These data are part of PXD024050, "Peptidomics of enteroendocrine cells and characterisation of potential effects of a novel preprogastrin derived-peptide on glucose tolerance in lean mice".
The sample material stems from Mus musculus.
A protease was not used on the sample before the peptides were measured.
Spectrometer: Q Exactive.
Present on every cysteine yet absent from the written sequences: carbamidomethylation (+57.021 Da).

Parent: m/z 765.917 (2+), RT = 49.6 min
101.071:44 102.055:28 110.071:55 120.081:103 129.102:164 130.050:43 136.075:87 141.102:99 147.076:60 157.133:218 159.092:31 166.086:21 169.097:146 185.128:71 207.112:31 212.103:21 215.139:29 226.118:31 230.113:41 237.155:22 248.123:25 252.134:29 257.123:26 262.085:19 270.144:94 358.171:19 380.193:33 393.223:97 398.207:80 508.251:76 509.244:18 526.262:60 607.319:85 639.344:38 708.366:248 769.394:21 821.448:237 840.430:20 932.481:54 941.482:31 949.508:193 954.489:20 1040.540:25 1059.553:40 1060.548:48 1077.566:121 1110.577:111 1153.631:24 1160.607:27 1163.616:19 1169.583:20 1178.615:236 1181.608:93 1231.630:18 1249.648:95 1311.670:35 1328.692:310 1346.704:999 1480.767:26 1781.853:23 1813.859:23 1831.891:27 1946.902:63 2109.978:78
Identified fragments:
mz,ion
101.07,immonium Q
120.08,immonium F
141.10,internal PA-CO
157.13,a2
166.09,y1
169.10,internal PA
185.13,b2
212.10,internal TQ-H2O
215.14,internal LT
230.11,internal TQ
252.13,internal PAT-H2O
257.12,internal QQ
270.14,internal PAT
358.17,internal TQQ
393.22,y3
508.25,y4
526.26,internal PATQQ
607.32,y5
639.34,b12-NH3^2
708.37,y6
821.45,y7
932.48,y8-NH3
949.51,y8
1059.55,y9-H2O
1060.55,y9-NH3
1077.57,y9
1160.61,y10-H2O
1178.62,y10
1231.63,y11-H2O
1249.65,y11
1328.69,y12-H2O
1346.70,y12
Candidate: AIPATQQLTVDRAF - 99%
Explained intensity: 74%
Bond coverage: 11 of 13
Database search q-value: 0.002
Precursor neutral mass: 1529.819 Da
Stretches of unproven order: A1-I2, R12-A13